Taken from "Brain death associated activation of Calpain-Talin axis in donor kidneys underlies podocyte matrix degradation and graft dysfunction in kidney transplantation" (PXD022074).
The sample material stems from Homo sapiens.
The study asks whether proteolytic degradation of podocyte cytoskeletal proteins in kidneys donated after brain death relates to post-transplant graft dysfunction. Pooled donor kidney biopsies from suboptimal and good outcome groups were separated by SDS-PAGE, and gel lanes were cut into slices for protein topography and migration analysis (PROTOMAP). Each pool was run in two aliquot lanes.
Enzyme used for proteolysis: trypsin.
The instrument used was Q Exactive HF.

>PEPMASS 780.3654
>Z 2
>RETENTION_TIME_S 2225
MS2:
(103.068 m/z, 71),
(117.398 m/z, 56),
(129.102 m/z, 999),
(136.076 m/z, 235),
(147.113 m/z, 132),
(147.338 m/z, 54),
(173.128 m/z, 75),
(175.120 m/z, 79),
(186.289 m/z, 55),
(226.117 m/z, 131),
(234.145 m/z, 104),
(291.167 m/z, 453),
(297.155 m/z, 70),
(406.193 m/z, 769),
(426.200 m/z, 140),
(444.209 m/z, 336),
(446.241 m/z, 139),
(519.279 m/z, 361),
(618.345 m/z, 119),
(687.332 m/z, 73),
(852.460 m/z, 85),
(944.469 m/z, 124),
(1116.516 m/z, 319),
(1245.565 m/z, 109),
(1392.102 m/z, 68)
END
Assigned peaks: 129.10: y1-H2O, 136.08: immonium Y, 147.11: y1, 234.15: y2, 291.17: y3, 297.16: b3-H2O, 406.19: y4, 426.20: b4-H2O, 444.21: b4, 519.28: y5, 618.35: y6, 687.33: y12²⁺, 944.47: y8, 1116.52: y10, 1245.57: y11
Candidates:
  ADKEGDYYVLN(+0.98)GSK: 0.99
Chemical formula: C68H102N16O26
Calculated mass: 1558.7151 Da
Precursor mass error: +0.7 ppm
Intensity explained: 84%
Cleavages seen: 10 of 13